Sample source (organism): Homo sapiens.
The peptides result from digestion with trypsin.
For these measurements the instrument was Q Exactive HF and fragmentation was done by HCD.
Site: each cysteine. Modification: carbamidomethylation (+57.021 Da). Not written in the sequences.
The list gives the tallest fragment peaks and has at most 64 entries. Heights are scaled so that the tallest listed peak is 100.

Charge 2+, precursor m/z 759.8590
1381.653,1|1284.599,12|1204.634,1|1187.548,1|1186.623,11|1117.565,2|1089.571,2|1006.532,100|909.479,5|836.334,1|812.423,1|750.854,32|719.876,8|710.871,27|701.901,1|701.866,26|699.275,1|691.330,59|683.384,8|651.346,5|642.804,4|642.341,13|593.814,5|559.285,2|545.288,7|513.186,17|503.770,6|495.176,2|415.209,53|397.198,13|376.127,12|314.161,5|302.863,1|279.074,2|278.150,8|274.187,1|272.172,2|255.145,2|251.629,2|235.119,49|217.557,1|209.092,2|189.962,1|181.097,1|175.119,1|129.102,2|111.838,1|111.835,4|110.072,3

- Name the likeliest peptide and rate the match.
  HPPT[Phospho]PPEPSGGLPR, probability 99%

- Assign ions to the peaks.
  175.119: y_1, 272.172: y_2, 683.384: y_7, 812.423: y_8, 909.479: y_9, 1006.532: y_10, 503.770: y_10(2+), 1187.548: y_11, 1284.599: y_12, 642.804: y_12(2+), 1381.653: y_13, 691.330: y_13(2+), 235.119: b_2, 513.186: b_4, 836.334: b_7, 255.145: y_2-17, 1089.571: y_11-98, 545.288: y_11-98(2+), 1186.623: y_12-98, 593.814: y_12-98(2+), 642.341: y_13-98(2+), 314.161: b_3-18, 415.209: b_4-98, 495.176: b_4-18, 710.871: precursor-98(2+), 750.854: precursor-18(2+), 279.074: int. PT[Phospho], 376.127: int. PPT[Phospho], 699.275: int. PPT[Phospho]PPE, 110.072: H immonium

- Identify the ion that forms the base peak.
  You are looking at y_10 at m/z 1006.532, which corresponds to the last 10 residues (PPEPSGGLPR), charge 1+.

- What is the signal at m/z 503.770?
  It is y_10(2+) at m/z 503.770: the last 10 residues (PPEPSGGLPR), charge 2+.

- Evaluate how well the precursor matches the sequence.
  The theoretical value, m/z 759.8587, yields a relative error of +0.4 ppm.

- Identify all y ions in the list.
  y1, y2, y7, y8, y9, y10, y11, y12 and y13.